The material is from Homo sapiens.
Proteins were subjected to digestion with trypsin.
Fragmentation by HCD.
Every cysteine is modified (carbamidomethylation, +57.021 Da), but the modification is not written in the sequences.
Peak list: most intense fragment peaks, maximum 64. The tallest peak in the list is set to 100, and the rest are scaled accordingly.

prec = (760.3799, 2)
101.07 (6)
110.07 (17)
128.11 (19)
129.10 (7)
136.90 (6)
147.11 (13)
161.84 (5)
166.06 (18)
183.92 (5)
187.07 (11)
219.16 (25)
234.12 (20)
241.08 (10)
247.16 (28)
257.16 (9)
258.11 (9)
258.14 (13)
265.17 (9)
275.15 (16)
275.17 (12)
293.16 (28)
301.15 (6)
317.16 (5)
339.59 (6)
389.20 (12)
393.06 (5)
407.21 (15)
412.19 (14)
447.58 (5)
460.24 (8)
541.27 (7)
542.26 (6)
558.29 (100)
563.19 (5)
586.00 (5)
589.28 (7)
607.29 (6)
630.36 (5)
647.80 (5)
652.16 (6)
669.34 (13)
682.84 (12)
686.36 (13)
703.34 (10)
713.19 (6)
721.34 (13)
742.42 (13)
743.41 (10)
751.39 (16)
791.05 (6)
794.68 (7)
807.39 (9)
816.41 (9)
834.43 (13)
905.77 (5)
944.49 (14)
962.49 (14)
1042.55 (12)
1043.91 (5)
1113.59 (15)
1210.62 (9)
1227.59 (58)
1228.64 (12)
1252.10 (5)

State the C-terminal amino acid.
Lysine [K].

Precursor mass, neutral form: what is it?
Subtract 1.00728 from the m/z and multiply the result by 2: 1518.745 Da.

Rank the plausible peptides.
{"[+42.0106]-IHNAENIQPGEQK": "99%"}

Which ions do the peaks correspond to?
558.29 is y5, 1227.59 is y11, 293.16 is b2, 128.11 is a1, 110.07 is Imm-H, 275.15 is b2-H2O, 751.39 is precursor-H2O²⁺, 407.21 is b3, 412.19 is internal QPGE, 258.14 is y2-NH3, 721.34 is b6, 147.11 is y1, 834.43 is b7, 686.36 is y6, 682.84 is y12²⁺, 389.20 is b3-H2O, 275.17 is y2, 187.07 is internal GE, 265.17 is a2, 816.41 is b7-H2O, 257.16 is y2-H2O, 258.11 is internal EQ, 460.24 is b4-H2O, 589.28 is b5-H2O, 129.10 is y1-H2O, 541.27 is y5-NH3, 607.29 is b5, 101.07 is Imm-Q

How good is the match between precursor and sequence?
Calc. m/z 760.3786, error +1.7 ppm.

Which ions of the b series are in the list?
b2, b3, b5, b6 and b7.

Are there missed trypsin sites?
Count: 0.